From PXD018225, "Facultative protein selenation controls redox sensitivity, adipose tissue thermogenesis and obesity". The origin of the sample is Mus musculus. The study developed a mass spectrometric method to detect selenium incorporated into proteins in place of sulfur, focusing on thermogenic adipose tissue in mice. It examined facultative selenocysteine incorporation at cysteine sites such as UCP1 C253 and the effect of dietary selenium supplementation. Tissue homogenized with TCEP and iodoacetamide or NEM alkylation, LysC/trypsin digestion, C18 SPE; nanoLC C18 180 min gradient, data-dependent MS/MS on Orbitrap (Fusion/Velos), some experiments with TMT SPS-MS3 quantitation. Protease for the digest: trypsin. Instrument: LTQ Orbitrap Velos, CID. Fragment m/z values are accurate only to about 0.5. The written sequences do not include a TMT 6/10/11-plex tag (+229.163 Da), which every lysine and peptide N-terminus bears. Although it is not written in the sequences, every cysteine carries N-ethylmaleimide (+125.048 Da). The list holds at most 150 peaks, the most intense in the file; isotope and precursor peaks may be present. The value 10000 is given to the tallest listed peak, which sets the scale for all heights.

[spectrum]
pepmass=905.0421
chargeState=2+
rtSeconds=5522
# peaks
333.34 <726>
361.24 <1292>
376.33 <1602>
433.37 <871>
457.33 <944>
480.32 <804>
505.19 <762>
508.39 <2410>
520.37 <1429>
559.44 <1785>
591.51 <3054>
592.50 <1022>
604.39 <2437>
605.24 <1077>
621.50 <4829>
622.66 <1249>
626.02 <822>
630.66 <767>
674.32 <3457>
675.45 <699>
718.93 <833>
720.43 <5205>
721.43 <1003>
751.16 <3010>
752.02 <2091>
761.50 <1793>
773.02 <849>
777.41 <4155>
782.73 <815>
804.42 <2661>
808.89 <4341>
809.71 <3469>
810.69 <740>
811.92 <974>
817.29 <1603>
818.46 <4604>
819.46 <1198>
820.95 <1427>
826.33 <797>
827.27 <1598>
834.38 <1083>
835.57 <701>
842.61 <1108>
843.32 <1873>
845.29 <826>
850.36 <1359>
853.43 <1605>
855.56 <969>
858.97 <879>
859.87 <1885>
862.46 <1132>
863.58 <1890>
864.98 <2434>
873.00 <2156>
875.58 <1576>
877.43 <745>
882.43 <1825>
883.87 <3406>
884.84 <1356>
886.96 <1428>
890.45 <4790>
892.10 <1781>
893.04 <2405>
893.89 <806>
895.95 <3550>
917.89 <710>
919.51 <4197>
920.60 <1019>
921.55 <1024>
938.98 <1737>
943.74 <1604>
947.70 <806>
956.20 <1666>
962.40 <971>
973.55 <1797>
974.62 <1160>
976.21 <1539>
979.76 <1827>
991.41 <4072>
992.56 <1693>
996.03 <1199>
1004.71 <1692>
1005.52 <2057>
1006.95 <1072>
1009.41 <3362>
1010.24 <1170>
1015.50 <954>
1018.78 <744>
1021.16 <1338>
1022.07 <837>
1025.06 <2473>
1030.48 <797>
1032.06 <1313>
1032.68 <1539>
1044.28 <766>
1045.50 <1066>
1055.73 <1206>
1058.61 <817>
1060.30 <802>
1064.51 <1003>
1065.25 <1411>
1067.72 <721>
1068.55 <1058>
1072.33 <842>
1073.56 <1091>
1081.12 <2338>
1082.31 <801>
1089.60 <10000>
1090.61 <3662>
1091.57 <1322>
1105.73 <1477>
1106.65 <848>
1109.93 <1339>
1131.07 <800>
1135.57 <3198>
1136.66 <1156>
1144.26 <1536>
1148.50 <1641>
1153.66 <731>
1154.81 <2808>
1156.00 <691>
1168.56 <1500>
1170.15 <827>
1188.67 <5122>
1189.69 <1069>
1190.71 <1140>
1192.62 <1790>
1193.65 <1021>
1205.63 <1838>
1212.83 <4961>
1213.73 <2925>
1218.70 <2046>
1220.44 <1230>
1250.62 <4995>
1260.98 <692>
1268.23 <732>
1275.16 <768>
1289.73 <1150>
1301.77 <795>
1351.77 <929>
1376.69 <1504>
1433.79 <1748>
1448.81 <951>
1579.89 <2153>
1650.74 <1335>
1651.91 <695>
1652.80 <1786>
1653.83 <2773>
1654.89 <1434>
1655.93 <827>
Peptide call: MFLVGLTGGIASGK (high, 99%)
PTMs: only the fixed ones; Monoisotopic mass: 1808.0636 Da; Precursor error: +3.4 ppm; Bonds covered: 12 of 13; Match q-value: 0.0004; Protein's organism: Mus musculus
What each peak is:
333.34 a1
361.24 b1
376.33 y1
433.37 y2
480.32 a2
520.37 y3
591.51 y4
592.50 y4 13C
621.50 b3
622.66 b3 13C
720.43 b4
721.43 b4 13C
761.50 y6
777.41 b5
818.46 y7
819.46 y7 13C
890.45 b6
895.95 p-H2O(2+)
919.51 y8
920.60 y8 13C
973.55 b7-H2O
974.62 b7-H2O 13C
991.41 b7
992.56 b7 13C
1030.48 b8-H2O
1032.68 y9
1089.60 y10
1090.61 y10 13C
1188.67 y11
1189.69 y11 13C
1218.70 b10
1289.73 b11
1301.77 y12
1376.69 b12
1433.79 b13
1448.81 y13